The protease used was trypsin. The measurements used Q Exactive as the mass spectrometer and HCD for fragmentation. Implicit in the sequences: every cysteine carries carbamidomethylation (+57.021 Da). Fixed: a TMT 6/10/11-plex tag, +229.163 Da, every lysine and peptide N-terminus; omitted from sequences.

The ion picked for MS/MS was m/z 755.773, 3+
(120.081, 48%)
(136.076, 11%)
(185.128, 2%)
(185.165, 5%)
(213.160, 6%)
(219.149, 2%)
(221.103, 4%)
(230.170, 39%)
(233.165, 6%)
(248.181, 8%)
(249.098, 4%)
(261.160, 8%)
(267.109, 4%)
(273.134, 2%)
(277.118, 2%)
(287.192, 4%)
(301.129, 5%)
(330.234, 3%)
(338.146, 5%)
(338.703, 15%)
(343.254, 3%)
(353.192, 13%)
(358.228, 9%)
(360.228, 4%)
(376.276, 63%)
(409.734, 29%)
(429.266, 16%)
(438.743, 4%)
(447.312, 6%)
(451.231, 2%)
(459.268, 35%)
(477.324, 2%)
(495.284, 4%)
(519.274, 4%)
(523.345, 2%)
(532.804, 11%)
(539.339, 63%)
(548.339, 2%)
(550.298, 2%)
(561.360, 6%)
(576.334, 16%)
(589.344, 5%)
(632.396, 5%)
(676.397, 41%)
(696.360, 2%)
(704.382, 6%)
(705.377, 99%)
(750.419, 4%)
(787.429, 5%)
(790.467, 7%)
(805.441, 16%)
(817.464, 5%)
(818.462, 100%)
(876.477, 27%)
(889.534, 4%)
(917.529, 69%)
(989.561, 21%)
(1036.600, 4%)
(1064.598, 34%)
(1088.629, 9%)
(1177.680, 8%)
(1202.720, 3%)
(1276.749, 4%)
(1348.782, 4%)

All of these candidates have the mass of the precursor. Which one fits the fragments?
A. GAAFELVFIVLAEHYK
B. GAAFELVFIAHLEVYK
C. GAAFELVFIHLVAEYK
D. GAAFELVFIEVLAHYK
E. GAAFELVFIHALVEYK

A.

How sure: very high
Peak identities:
120.08 F immonium
136.08 Y immonium
185.13 internal-LA
185.17 internal-LV-CO
213.16 internal-LV
230.17 intact tag
233.17 internal-FI-CO
249.10 internal-EH-H2O
261.16 internal-FI
267.11 internal-EH
273.13 internal-HY-CO
277.12 internal-FE
287.19 b1
301.13 internal-HY
330.23 a2
338.15 internal-AEH
338.70 y3++
358.23 b2
360.23 internal-LVF
376.28 y1
429.27 b3
438.74 y5++
451.23 internal-LAEH
495.28 y6++
539.34 y2
548.34 a4
576.33 b4
676.40 y3
705.38 b5
787.43 y4-H2O
790.47 a6
805.44 y4
818.46 b6
876.48 y5
889.53 a7
917.53 b7
989.56 y6
1036.60 a8
1064.60 b8
1088.63 y7
1177.68 b9
1276.75 b10
1348.78 y9